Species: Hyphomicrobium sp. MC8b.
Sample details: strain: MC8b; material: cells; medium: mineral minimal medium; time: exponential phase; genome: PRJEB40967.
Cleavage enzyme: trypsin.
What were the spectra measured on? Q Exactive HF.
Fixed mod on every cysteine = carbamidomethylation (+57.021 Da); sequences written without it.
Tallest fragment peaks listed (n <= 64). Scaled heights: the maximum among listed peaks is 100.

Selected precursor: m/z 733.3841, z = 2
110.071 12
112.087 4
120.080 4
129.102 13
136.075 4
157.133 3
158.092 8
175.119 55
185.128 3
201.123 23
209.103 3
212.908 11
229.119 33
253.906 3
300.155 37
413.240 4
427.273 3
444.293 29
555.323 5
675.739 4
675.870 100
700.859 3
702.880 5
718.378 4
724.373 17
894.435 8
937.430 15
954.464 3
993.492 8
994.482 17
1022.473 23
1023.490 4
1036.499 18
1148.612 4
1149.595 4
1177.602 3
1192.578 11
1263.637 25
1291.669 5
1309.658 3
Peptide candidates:
#1 DIAIVGSSGAELGVR with a sodium ion in place of a proton (+21.982 Da) (unlocalised) (confidence 0.45)
#2 DLAIVGSSGAELGVR with a sodium ion in place of a proton (+21.982 Da) (unlocalised) (confidence 0.45)
I/L variants: identical fragment masses.
Precursor neutral mass: 1464.754 Da
What each peak is, taking the likeliest candidate:
112.09 Imm-R-NH3
157.13 internal-IA-CO
158.09 y(1)-NH3
175.12 y(1)
185.13 internal-IA
201.12 a(2)
229.12 b(2)
300.16 b(3)
413.24 b(4)
444.29 y(4)
675.87 y(14) 2+
724.37 parent-H2O 2+
937.43 y(10)-NH3
954.46 y(10)
994.48 a(11)
1022.47 b(11)
1036.50 y(11)-NH3
1148.61 y(12)-H2O
1149.60 y(12)-NH3
1192.58 b(13)